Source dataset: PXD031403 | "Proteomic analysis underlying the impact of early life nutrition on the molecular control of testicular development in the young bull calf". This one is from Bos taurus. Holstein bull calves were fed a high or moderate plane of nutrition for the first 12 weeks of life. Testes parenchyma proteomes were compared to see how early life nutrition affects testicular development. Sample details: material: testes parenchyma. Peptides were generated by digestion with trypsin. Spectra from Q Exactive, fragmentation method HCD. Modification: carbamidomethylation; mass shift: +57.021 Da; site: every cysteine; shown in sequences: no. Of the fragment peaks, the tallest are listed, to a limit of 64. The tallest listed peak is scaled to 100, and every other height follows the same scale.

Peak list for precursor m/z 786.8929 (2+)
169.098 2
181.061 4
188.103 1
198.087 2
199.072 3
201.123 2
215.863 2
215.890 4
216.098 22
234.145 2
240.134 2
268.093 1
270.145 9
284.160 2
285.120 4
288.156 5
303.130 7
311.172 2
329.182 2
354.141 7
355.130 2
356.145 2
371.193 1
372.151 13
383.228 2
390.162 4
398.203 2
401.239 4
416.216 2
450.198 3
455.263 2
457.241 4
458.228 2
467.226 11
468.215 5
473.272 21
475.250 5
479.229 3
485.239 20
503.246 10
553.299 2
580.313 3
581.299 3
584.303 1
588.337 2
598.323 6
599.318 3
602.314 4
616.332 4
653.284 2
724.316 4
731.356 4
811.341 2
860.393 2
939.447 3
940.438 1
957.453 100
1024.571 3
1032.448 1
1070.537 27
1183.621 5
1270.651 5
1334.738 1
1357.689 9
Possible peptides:
* SQSSIIPEEEPAASK, almost certain
Chemical formula: C66H109N17O27
Theoretical neutral mass: 1571.7679 Da
Error: +2.1 ppm
Intensity explained: 77%
Source protein: SWI/SNF-related matrix-associated actin-dependent regulator of chromatin subfamily E member 1 (SMARCE1, A5PKF6)
Protein positions: 314-328
Species: Bos taurus
Order not shown by the fragments: S1-Q2, P11-A13, S14-K15
Fragment matches:
169.098 2 internal PA
181.061 4 unknown
188.103 1 a2
198.087 2 b2-H2O
199.072 3 b2-NH3
201.123 2 internal SI
215.863 2 unknown
215.890 4 unknown
216.098 22 b2
234.145 2 y2
240.134 2 internal PAA
268.093 1 unknown
270.145 9 unknown
284.160 2 unknown
285.120 4 b3-H2O
288.156 5 y3-NH3
303.130 7 b3
311.172 2 unknown
329.182 2 unknown
354.141 7 unknown
355.130 2 unknown
356.145 2 internal PEE
371.193 1 unknown
372.151 13 b4-H2O
383.228 2 unknown
390.162 4 b4
398.203 2 unknown
401.239 4 internal SSII
416.216 2 internal QSSI
450.198 3 unknown
455.263 2 y5-H2O
457.241 4 unknown
458.228 2 unknown
467.226 11 unknown
468.215 5 unknown
473.272 21 y5
475.250 5 a5
479.229 3 y9²⁺
485.239 20 b5-H2O
503.246 10 b5
553.299 2 unknown
580.313 3 unknown
581.299 3 unknown
584.303 1 y6-H2O
588.337 2 a6
598.323 6 b6-H2O
599.318 3 unknown
602.314 4 y6
616.332 4 b6
653.284 2 unknown
724.316 4 unknown
731.356 4 y7
811.341 2 unknown
860.393 2 y8
939.447 3 y9-H2O
940.438 1 unknown
957.453 100 y9
1024.571 3 unknown
1032.448 1 unknown
1070.537 27 y10
1183.621 5 y11
1270.651 5 y12
1334.738 1 unknown
1357.689 9 y13